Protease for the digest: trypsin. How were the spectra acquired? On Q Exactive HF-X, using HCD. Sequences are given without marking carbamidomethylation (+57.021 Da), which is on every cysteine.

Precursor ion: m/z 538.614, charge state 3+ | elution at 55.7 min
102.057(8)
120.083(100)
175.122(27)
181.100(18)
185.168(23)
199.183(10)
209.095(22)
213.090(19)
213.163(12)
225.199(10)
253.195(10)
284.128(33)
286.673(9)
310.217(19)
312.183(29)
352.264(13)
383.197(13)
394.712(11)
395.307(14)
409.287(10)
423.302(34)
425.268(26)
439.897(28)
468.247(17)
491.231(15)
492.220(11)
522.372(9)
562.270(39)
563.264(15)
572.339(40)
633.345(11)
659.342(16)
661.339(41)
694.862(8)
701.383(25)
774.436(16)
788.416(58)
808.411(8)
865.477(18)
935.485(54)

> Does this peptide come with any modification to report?
No.

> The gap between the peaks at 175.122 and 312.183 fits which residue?
The match is histidine (H): gap 137.061, residue mass 137.059.

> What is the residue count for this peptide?
Length: 14 residues.

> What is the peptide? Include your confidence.
1. QPAPDAVFSEFLHR	99%

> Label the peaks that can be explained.
y1 175.122
y2 312.183
y3 425.268
y4 572.339
y4²⁺ 286.673
y5 701.383
y6 788.416
y6²⁺ 394.712
y7 935.485
y7²⁺ 468.247
y11²⁺ 659.342
y11³⁺ 439.897
y12²⁺ 694.862
b2-NH3 209.095
b5-H2O 491.231
b5-NH3 492.220
b6-H2O 562.270
b7-H2O 661.339
b8-H2O 808.411
internal PD 213.090
internal APD 284.128
internal PDAV 383.197
Imm-E 102.057
Imm-F 120.083